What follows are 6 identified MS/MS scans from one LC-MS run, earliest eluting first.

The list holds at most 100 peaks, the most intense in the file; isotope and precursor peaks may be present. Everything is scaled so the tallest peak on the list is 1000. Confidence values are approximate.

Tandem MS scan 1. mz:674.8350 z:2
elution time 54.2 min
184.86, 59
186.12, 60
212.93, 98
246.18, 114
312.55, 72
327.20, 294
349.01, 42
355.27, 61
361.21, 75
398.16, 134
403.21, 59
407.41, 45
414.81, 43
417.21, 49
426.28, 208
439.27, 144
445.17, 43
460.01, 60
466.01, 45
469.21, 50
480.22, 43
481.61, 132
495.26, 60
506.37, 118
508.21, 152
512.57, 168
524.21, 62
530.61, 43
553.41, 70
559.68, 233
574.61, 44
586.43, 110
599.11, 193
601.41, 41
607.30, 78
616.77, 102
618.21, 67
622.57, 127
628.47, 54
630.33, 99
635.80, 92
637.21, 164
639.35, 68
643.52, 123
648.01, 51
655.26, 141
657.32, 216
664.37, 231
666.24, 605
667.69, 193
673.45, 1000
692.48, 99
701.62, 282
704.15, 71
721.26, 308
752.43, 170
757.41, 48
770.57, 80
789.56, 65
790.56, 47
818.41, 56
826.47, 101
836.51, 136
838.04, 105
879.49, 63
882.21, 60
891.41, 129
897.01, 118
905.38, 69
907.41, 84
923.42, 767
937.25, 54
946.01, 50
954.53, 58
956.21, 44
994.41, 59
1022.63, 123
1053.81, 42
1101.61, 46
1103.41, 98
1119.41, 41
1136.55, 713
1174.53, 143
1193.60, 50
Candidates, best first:
  IVNVSDNTEMAR (0.99)
Theoretical neutral mass: 1347.6453 Da; Share of listed intensity explained: 38%; Neutral mass: 1347.655 Da
Assignments: 923.42 is y8, 1136.55 is y10, 666.24 is p-H2O++, 721.26 is y6, 327.20 is b3, 426.28 is b4, 1174.53 is b11, 836.51 is y7, 506.37 is y4, 246.18 is y2, 826.47 is b8-NH3, 1103.41 is b10, 607.30 is y5, 361.21 is y6++, 905.38 is y8-H2O, 618.21 is y11++, 495.26 is b5-H2O, 954.53 is b9-H2O, 818.41 is y7-H2O, 628.47 is b6, 1119.41 is y10-NH3

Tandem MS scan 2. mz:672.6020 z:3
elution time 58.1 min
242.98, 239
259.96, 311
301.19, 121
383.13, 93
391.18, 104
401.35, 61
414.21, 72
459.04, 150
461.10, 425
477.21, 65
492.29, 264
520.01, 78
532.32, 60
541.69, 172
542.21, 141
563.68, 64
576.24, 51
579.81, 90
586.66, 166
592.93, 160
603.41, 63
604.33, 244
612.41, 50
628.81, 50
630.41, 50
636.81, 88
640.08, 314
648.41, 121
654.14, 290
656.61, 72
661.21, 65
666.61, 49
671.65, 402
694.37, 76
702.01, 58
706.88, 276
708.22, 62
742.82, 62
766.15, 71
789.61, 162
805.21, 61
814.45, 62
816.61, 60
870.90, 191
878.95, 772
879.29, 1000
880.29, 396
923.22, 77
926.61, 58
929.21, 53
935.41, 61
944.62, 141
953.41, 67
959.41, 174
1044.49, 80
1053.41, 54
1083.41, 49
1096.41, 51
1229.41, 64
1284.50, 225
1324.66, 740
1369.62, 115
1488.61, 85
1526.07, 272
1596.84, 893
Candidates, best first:
  VC[Carbamidomethyl]C[Carbamidomethyl]AIGASDGDFDEDEKK (0.99)
Theoretical neutral mass: 2014.8248 Da; Share of listed intensity explained: 36%; Neutral mass: 2014.784 Da
Assignments: 879.29 is y16++, 1596.84 is y15, 640.08 is y17+++, 259.96 is b2, 706.88 is y13++, 604.33 is b5, 1284.50 is y11, 541.69 is y9++, 586.66 is y16+++, 459.04 is b9-H2O++, 648.41 is y5, 661.21 is b6, 935.41 is b17++, 926.61 is b17-H2O++, 630.41 is y5-H2O

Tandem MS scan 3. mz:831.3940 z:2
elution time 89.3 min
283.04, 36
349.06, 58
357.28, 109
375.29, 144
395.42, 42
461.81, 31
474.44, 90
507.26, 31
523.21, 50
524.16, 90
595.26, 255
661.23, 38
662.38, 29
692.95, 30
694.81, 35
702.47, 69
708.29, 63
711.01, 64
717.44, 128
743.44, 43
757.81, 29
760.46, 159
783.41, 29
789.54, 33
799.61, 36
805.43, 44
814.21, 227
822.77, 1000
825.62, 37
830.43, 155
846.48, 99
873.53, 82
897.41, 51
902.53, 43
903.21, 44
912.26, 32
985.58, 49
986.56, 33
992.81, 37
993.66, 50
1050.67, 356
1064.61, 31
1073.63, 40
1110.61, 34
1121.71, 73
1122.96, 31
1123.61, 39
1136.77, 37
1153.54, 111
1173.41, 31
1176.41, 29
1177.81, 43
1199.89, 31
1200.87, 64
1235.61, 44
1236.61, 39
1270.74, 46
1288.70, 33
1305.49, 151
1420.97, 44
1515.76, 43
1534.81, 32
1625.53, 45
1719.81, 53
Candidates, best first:
  MGC[Carbamidomethyl]LQAQLC[Carbamidomethyl]NEPLK (0.99)
Theoretical neutral mass: 1660.7735 Da; Share of listed intensity explained: 35%; Neutral mass: 1660.773 Da
Assignments: 822.77 is p-H2O++, 760.46 is y6, 1305.49 is b11, 357.28 is y3, 873.53 is y7, 349.06 is b3, 1515.76 is b13, 743.44 is y6-NH3, 902.53 is b8, 661.23 is b6, 1288.70 is b11-NH3, 789.54 is b7, 1176.41 is b10

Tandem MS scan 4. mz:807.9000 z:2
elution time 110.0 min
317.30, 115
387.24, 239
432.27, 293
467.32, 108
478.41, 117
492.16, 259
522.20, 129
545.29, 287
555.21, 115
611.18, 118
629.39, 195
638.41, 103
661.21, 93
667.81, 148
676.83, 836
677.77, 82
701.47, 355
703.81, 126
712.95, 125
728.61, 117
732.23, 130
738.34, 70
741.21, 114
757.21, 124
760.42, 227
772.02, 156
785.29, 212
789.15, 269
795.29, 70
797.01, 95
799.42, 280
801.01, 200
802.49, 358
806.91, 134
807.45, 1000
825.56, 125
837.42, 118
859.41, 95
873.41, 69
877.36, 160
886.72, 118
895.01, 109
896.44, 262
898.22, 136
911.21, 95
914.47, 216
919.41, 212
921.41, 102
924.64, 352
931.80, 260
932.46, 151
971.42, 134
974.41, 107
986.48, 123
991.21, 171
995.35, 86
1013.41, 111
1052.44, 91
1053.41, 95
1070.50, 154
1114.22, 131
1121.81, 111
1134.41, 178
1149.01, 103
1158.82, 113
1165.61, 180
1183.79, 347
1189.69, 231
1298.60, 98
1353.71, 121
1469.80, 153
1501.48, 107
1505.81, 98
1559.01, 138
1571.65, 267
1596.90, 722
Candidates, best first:
  YVYEEETGVLDGLK (0.99)
Theoretical neutral mass: 1613.7825 Da; Share of listed intensity explained: 31%; Neutral mass: 1613.785 Da
Assignments: 676.83 is y12++, 802.49 is y8, 701.47 is y7, 1183.79 is b10, 432.27 is y4, 545.29 is y5, 896.44 is b7-H2O, 931.80 is y9, 1189.69 is y11, 914.47 is b7, 1165.61 is b10-H2O, 1070.50 is b9, 971.42 is b8, 555.21 is b4, 317.30 is y3, 1298.60 is b11, 1052.44 is b9-H2O, 795.29 is b6-H2O

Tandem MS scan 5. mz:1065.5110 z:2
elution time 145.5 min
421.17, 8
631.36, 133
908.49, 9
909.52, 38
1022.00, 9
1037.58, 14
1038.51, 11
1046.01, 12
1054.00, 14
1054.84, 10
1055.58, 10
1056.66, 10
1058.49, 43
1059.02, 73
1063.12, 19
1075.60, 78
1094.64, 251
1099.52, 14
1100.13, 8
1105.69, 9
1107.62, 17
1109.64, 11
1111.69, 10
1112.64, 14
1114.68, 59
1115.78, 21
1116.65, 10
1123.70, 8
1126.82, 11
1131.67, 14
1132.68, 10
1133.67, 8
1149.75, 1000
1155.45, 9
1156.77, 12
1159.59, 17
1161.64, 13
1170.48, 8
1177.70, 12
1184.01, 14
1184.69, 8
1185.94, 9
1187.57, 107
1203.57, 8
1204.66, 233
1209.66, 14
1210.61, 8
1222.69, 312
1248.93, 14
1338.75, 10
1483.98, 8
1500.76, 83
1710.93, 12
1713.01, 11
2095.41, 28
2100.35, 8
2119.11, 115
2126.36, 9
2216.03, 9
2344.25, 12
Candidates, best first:
  NYFVEDNVLQGGYPLDMR (0.90)
Theoretical neutral mass: 2128.9888 Da; Share of listed intensity explained: 63%; Neutral mass: 2129.007 Da
Assignments: 1149.75 is y10, 1222.69 is b10, 1094.64 is b9, 1204.66 is b10-H2O, 631.36 is y5

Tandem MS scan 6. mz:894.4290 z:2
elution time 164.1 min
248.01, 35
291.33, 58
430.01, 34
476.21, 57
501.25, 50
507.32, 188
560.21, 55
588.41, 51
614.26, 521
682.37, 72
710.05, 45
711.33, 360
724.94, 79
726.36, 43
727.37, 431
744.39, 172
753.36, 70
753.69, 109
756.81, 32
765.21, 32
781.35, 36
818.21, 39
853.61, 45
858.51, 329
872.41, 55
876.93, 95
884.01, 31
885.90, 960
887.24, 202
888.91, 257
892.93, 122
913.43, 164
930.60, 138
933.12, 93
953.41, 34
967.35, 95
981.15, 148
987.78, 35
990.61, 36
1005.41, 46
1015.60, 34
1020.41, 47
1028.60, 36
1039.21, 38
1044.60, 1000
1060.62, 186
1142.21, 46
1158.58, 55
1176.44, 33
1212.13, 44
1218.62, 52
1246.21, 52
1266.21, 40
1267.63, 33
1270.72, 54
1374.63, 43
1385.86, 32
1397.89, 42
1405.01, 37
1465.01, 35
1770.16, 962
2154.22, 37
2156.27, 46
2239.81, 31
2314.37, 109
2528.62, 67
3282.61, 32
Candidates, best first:
  QFGANLIWFGFSESGK (0.90)
Theoretical neutral mass: 1786.8679 Da; Share of listed intensity explained: 54%; Neutral mass: 1786.843 Da
Assignments: 1044.60 is y9, 885.90 is p-H2O++, 614.26 is b6-NH3, 727.37 is b7-NH3, 711.33 is y7, 858.51 is y8, 507.32 is y5, 1060.62 is b9-NH3, 744.39 is b7, 913.43 is b8-NH3, 930.60 is b8, 291.33 is y3, 1270.72 is y11, 501.25 is b5-NH3, 726.36 is b7-H2O, 430.01 is y8++, 756.81 is y14++

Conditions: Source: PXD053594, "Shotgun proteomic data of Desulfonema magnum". The sample analysed here came from Desulfonema magnum str. Montpellier. Conditions of this sample: material: cells; medium: 3-phenylpropanoate; extract: whole-cell lysate, in-solution tryptic digest (shotgun). The protease here was trypsin. The instrument used was Bruker Daltonics amaZon series. Fragment masses are of low resolution, good to about 0.5 m/z.